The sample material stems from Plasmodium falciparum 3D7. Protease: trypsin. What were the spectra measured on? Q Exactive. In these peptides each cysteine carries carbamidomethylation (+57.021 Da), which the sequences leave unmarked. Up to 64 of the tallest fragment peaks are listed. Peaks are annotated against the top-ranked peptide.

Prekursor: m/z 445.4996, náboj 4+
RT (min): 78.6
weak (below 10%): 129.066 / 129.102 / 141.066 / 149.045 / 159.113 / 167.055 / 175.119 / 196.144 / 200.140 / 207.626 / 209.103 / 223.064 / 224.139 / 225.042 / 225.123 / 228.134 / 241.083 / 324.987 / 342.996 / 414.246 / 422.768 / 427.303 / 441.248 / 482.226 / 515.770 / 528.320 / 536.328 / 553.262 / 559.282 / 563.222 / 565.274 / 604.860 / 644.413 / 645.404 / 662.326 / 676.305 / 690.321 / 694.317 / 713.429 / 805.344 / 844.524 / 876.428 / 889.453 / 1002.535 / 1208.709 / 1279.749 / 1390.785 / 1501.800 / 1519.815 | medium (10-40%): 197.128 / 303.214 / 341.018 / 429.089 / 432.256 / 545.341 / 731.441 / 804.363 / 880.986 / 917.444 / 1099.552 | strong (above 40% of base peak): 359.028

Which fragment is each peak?
175.119 y1 | 303.214 y2 | 432.256 y3 | 545.341 y4 | 644.413 y5 | 731.441 y6 | 844.524 y7 | 422.768 y7++ | 536.328 y9++ | 1208.709 y10 | 604.860 y10++ | 1279.749 y11 | 414.246 y3-H2O | 207.626 y3-H2O++ | 713.429 y6-H2O | 1390.785 y12-H2O | 1519.815 y13-H2O | 224.139 b2-H2O | 225.123 b2-NH3 | 482.226 b4-H2O | 553.262 b5-H2O | 690.321 b6-H2O | 804.363 b7-H2O | 805.344 b7-NH3 | 917.444 b8-H2O | 515.770 b9-H2O++ | 559.282 b10-H2O++ | 200.140 internal NL-CO | 209.103 internal AH | 228.134 internal NL

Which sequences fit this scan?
{"QLEEAHNLISVLEKR": 0.99}

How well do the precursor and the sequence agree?
The mass error is +0.4 ppm, as the calculated m/z is 445.4994.

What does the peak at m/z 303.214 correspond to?
m/z 303.214: y2, the last 2 residues (KR), charge 1+.

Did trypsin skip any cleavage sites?
missed=1; after K14.